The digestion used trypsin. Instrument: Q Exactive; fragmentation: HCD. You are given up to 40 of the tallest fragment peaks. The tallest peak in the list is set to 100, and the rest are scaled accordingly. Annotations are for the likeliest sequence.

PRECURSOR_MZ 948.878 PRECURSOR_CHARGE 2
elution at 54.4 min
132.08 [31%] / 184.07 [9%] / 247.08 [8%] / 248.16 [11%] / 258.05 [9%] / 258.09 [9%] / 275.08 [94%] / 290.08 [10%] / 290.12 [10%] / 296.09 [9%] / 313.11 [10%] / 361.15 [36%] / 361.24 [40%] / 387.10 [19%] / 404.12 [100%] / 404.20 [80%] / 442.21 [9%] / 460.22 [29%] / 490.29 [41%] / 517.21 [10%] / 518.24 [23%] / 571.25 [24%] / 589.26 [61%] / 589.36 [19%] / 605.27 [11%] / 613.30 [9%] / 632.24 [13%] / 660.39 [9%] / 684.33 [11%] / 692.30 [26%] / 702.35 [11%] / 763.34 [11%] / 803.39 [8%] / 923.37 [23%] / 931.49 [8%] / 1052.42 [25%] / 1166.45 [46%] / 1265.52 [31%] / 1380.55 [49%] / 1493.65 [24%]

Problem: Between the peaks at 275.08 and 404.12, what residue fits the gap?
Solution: The gap amounts to 129.04; the matching residue is glutamate (E) at residue mass 129.04.

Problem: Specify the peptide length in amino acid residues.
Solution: It has 16 residues.

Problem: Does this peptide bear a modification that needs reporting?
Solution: Yes. Present: carbamidomethylation on C2, carbamidomethylation on C9 and carbamidomethylation on C15.

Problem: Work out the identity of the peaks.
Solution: y3 +PC[Carbamidomethyl]K at 404.20, y4 +N at 518.24, y5 +S at 605.27, y6 +S at 692.30, y7 +A at 763.34, y8 +C[Carbamidomethyl] at 923.37, y9 +E at 1052.42, y10 +N at 1166.45, y11 +V at 1265.52, y12 +D at 1380.55, y13 +I at 1493.65, b2 +NC[Carbamidomethyl] at 275.08, b3 +E at 404.12, b4 +I at 517.21, b5 +D at 632.24, y2-NH3 at 290.12, b2-NH3 at 258.05, b3-NH3 at 387.10, a2 at 247.08, int. PC[Carbamidomethyl] at 258.09, int. C[Carbamidomethyl]E at 290.08

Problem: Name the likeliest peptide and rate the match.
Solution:
  NC[Carbamidomethyl]EIDVNEC[Carbamidomethyl]ASSNPC[Carbamidomethyl]K (confidence 99%)